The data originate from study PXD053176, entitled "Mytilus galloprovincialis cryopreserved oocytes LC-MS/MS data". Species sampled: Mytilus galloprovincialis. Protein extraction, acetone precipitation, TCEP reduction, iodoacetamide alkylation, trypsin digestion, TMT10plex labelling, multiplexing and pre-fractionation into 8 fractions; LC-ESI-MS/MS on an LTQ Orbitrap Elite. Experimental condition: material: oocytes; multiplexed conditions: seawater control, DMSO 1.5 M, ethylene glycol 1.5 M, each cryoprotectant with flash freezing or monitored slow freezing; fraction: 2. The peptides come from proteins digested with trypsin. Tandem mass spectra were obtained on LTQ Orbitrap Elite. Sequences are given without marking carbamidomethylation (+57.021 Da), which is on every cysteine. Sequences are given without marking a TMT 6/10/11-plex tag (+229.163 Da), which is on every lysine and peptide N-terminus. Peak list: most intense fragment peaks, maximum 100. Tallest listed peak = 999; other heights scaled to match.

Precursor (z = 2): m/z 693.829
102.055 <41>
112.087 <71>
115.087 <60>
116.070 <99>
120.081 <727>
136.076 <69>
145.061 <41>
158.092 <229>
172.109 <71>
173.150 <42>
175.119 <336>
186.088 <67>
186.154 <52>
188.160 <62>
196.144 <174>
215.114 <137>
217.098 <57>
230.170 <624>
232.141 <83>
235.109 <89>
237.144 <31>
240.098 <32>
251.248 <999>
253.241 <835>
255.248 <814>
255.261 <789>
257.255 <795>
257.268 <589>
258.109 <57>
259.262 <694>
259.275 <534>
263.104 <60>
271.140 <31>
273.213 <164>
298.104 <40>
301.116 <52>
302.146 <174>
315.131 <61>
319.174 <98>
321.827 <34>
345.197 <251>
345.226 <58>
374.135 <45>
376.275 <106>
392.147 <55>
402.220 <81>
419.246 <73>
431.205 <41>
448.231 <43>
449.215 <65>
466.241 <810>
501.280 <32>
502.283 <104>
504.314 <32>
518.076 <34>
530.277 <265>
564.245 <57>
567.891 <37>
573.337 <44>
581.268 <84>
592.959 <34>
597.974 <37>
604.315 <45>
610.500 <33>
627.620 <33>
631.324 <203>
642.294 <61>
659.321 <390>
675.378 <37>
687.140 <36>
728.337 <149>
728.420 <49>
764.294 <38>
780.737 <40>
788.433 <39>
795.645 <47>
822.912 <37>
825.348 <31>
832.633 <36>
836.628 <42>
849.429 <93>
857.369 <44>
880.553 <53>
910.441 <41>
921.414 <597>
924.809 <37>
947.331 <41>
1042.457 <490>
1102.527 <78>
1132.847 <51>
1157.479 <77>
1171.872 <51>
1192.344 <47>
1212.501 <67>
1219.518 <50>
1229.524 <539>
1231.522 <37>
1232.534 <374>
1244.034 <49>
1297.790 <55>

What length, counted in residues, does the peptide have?
Length: 10 residues.

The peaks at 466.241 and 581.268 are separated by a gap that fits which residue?
gap=115.027; residue=aspartate (D); residue mass=115.027

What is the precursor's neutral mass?
Applying (m/z − 1.00728) × 2 yields 1385.643 Da.

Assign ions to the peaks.
175.119	y1
232.141	y2
319.174	y3
466.241	y4
581.268	y5
728.337	y6
1042.457	y9
345.197	b1
402.220	b2
530.277	b3
659.321	b4
921.414	b6
158.092	y1-NH3
215.114	y2-NH3
302.146	y3-NH3
448.231	y4-H2O
449.215	y4-NH3
564.245	y5-NH3
642.294	b4-NH3
502.283	a3
631.324	a4
315.131	internal-GQE
374.135	internal-EFD-H2O
392.147	internal-EFD
102.055	immonium E
112.087	immonium R-NH3
120.081	immonium F
230.170	intact tag

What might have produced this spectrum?
DGQEFDFSGR - very strong, 99%

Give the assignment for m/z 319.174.
The annotation at m/z 319.174 is y3, which stands for the last 3 residues (SGR), charge 1+.